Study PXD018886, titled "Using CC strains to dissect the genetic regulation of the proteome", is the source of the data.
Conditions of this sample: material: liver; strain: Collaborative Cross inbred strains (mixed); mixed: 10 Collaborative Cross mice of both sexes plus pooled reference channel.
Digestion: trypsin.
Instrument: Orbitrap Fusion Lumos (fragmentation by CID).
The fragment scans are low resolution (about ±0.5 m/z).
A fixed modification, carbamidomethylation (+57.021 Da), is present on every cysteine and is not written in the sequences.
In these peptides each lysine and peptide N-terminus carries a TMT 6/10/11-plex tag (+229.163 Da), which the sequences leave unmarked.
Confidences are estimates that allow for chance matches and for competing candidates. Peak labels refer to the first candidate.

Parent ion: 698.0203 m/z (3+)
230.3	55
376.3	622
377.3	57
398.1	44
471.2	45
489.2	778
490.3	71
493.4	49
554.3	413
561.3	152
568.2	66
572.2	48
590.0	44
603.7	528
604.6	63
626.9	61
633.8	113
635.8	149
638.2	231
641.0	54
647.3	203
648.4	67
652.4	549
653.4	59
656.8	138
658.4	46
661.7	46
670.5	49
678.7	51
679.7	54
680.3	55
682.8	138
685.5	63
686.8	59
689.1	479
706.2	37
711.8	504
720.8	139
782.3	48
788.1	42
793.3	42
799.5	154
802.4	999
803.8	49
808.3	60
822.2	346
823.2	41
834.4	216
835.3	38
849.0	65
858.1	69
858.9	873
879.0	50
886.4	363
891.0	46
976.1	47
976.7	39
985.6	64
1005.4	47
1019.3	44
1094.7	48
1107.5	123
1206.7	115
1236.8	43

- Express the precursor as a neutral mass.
  By the relation M = (m/z − 1.00728) × 3, M is 2091.039 Da.

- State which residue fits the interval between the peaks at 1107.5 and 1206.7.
  Here the gap is 99.2, a match for valine (V) with its residue mass of 99.1.

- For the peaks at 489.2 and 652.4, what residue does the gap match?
  The difference is 163.2, which corresponds to tyrosine (Y), residue mass 163.1.

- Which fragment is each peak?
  {"y1": 376.3, "y1 M+1": 377.3, "y2": 489.2, "y6++": 493.4, "b8++": 554.3, "b9++": 603.7, "y9++": 635.8, "b10-H2O++": 638.2, "b10++": 647.3, "y3": 652.4, "y3 M+1": 653.4, "b11-H2O++": 711.8, "b11++": 720.8, "y12++": 788.1, "y4": 799.5, "b12++": 802.4, "b5": 822.2, "b5 M+1": 823.2, "b13++": 858.9, "y5": 886.4, "y6": 985.6, "b8": 1107.5, "b9": 1206.7}

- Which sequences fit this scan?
  QCSGCPGMVSFYIK - 99%

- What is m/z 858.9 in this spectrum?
  m/z: 858.9 | Ion: b13++ | Description: the first 13 residues (QCSGCPGMVSFYI), charge 2+

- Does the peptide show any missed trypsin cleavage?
  None were missed.

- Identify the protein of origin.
  Cystathionine gamma-lyase (Cth, Q8VCN5), residues 305 to 318.